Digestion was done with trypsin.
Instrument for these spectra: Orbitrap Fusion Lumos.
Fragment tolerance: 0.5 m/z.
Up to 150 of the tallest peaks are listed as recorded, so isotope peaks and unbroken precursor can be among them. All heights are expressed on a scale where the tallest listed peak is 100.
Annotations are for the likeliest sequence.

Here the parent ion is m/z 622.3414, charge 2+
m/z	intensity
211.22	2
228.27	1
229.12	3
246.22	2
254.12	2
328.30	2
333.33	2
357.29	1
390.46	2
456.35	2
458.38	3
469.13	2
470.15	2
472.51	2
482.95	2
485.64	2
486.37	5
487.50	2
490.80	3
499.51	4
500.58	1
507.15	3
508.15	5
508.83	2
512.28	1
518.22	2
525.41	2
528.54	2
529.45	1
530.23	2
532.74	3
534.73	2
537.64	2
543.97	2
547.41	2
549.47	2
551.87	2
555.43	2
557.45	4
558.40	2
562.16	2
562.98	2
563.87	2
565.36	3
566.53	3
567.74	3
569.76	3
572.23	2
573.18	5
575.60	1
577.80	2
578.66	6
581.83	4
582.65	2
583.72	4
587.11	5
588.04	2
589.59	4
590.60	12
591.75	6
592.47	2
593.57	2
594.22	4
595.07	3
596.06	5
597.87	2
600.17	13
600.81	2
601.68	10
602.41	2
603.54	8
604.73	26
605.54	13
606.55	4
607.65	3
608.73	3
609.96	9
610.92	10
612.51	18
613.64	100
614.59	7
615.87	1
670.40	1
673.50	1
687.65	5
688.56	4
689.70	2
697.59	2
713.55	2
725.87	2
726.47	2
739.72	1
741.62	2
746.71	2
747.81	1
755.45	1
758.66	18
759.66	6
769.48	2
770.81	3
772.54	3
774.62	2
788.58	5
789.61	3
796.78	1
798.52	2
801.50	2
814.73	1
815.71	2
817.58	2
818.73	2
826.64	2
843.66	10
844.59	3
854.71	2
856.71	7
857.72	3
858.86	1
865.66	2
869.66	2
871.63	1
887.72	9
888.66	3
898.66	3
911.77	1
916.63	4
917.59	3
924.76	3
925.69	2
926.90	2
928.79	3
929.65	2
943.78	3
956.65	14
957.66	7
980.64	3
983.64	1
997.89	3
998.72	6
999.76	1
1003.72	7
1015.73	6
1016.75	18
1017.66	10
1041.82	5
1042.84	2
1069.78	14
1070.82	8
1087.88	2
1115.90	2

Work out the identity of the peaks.
472.51 y4, 687.65 y6, 758.66 y7, 887.72 y8, 1016.75 y9, 486.37 b4, 557.45 b5, 772.54 b7, 843.66 b8, 956.65 b9, 1069.78 b10, 869.66 y8-H2O, 998.72 y9-H2O, 458.38 a4, 613.64 p-H2O++, 487.50 b4 iso1, 759.66 y7 iso1, 844.59 b8 iso1, 888.66 y8 iso1, 957.66 b9 iso1, 999.76 y9-H2O iso1, 1017.66 y9 iso1, 1070.82 b10 iso1

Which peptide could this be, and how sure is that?
AREEASQALIR (confidence 99%)

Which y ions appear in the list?
y4, y6, y7, y8 and y9.